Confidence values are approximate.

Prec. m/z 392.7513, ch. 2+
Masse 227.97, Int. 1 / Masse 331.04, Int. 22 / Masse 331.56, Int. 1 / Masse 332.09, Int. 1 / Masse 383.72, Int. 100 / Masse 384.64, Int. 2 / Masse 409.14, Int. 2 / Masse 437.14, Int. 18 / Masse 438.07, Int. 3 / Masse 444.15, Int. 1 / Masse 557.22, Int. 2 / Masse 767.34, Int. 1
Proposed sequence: QVLLPSK
ID confidence: 95%
Mods: none
Precursor error: +3.3 ppm
Intensity explained: 94%
Neutral mass: 783.488 Da
Termini: one end was not made by the enzyme
Residues the ladder does not order: Q1-V2, P5-K7
Peak assignments: y3 = 331.04; y5 = 557.22; b2 = 227.97; b4-NH3 = 437.14; p-H2O++ = 383.72; b4-NH3 isotope = 438.07

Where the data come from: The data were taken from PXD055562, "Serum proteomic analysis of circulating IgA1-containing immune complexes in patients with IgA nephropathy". Species of origin: Homo sapiens. Protein cleavage by trypsin. Source instrument: LTQ Orbitrap Velos. Fragments were measured at unit resolution, so match them within 0.5 m/z.